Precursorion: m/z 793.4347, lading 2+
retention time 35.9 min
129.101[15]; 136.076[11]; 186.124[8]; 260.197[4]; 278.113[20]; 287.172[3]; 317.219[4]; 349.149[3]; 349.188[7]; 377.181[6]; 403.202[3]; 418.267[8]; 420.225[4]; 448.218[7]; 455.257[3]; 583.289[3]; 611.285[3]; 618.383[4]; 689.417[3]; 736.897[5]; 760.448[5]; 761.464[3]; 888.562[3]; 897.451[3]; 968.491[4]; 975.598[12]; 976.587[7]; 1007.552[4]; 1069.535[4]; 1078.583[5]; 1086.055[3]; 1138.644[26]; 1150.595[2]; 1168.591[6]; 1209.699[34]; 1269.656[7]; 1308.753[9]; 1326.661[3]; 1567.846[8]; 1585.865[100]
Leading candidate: GGYVAYSKAATVTGKL
Certainty: 99%
PTMs: none; Calculated monoisotopic mass: 1584.8512 Da; Error: +2.3 ppm; Matched intensity: 84%; Cleavages seen: 12 of 15; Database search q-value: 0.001; Source protein: Transferrin receptor protein 1 (TFRC, P02786); Measured neutral mass: 1584.855 Da; Order not shown by the fragments: G1-Y3, K15-L16
Annotation: 136.076 immonium Y | 186.124 int GK | 260.197 y_2+ | 278.113 b_3+ | 287.172 int SKA | 317.219 y_3+ | 349.188 a_4+ | 377.181 b_4+ | 418.267 y_4+ | 420.225 a_5+ | 448.218 b_5+ | 583.289 a_6+ | 611.285 b_6+ | 618.383 y_6+ | 689.417 y_7+ | 760.448 y_8+ | 888.562 y_9+ | 897.451 b_9+ | 968.491 b_10+ | 975.598 y_10+ | 1069.535 b_11+ | 1138.644 y_11+ | 1150.595 b_12-H2O+ | 1168.591 b_12+ | 1209.699 y_12+ | 1269.656 b_13+ | 1308.753 y_13+ | 1326.661 b_14+ | 1585.865 parent+

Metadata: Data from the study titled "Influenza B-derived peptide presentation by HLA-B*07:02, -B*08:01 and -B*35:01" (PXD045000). Source organism: Homo sapiens. The study identifies influenza B virus peptides presented by HLA-B*07:02, -B*08:01 and -B*35:01, using C1R B-lymphoblastoid cells transfected with each allele, infected with influenza B or left uninfected, and profiling HLA class I immunopeptidomes. This deposit holds the uninfected C1R.B*07:02 and C1R.B*35:01 samples, each split into 9 peptide fraction pools. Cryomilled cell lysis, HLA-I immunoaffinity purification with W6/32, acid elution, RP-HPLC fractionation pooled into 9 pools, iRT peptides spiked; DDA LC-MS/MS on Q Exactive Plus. Sample conditions: strain: C1R.B*07:02; material: B-lymphoblastoid cells; genotype: transfected with HLA-B*07:02; treatment: uninfected; extract: HLA class I peptides immunopurified with W6/32 antibody; fraction: pool 6. These peptides were analyzed without prior protease digestion.